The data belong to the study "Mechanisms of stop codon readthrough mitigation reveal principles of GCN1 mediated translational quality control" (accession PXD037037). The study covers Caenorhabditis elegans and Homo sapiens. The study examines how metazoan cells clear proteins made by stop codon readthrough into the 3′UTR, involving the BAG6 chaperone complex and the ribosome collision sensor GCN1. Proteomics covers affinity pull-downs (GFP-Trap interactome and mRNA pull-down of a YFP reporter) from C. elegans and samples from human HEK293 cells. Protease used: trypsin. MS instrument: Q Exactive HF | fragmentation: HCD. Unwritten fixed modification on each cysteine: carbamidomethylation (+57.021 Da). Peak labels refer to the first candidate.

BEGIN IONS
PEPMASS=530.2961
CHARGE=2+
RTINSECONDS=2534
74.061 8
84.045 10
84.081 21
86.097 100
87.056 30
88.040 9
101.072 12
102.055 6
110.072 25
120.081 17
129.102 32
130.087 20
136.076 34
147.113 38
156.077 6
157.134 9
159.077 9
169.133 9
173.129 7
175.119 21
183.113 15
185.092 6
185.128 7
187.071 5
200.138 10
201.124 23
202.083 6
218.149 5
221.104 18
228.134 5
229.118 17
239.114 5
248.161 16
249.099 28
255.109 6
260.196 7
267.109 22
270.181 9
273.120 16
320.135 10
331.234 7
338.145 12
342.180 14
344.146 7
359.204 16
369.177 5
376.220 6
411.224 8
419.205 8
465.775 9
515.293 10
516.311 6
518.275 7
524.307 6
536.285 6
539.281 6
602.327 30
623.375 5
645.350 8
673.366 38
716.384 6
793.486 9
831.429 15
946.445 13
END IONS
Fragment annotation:
y1 +K	147.113
y2 +T	248.161
y3 +Y	411.224
y4 +L	524.307
y5 +V	623.375
y7 +AV	793.486
y8²⁺ +H	465.775
b2 +EH	267.109
b3 +A	338.145
b5 +VV	536.285
y1-H2O	129.102
y1-NH3	130.087
b2-H2O	249.099
b3-H2O	320.135
b4-H2O	419.205
b5-H2O	518.275
a1	102.055
a2	239.114
int AVV	270.181
int VLY	376.220
imm(T)	74.061
imm(E-H2O)	84.045
imm(K-NH3)	84.081
imm(L/I)	86.097
imm(H)	110.072
imm(Y)	136.076
Best hit: EHAVVLYTK
Assignment confidence: confident, 99%
Molecular formula: C49H78N12O14
Mass error: +1.5 ppm
Share of listed intensity explained: 50%
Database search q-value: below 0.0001
Species: Caenorhabditis elegans
Neutral mass: 1058.578 Da
Residues the ladder does not order: none
Further peaks fit a co-eluting peptide: LDDAENAALK/2 at m/z 530.27, with b2 229.118, y2 260.196, y3 331.234, b3 344.146, y5 516.311, y9 946.445